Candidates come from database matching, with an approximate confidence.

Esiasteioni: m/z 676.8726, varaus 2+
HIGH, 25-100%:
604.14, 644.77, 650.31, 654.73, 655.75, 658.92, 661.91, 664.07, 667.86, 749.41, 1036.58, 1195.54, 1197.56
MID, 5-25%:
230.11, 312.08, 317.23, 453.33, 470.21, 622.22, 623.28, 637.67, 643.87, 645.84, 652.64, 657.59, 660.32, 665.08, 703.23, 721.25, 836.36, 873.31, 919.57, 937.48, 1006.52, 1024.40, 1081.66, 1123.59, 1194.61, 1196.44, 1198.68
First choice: [TMT6plex]-SYK[Acetyl]VSTSGPR (prob. 99%)
Modified residues: a TMT 6/10/11-plex tag on the N-terminus and acetylation on K3 | Formula: C56[13C]4H98N15[15N]O19 | Calculated mass: 1351.7299 Da | Intensity explained: 44% | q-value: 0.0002 | Organism: Homo sapiens | Neutral mass: 1351.731 Da
Annotation:
y6: 604.14
y7: 703.23
y8: 873.31
y9: 1036.58
b1: 317.23
b3: 650.31
b4: 749.41
b5: 836.36
b6: 937.48
b7: 1024.40
b8: 1081.66
y3-NH3: 312.08
b6-H2O: 919.57
b7-H2O: 1006.52
a3: 622.22
a4: 721.25
prec-H2O²⁺: 667.86

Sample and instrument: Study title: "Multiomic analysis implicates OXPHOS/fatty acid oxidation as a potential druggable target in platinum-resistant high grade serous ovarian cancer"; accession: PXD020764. The sample is from Homo sapiens. Recorded for this sample: material: cells; health: high grade serous ovarian cancer; extract: acetyl-lysine peptide enrichment (acetylome); multiplexed conditions: cell line pairs (platinum-sensitive and resistant), carboplatin 8 h, 24 h or vehicle, plus bridge channel. Digestion of the proteins employed trypsin. Instrument and fragmentation method: Orbitrap Fusion, CID. Fragment masses are of low resolution, good to about 0.5 m/z.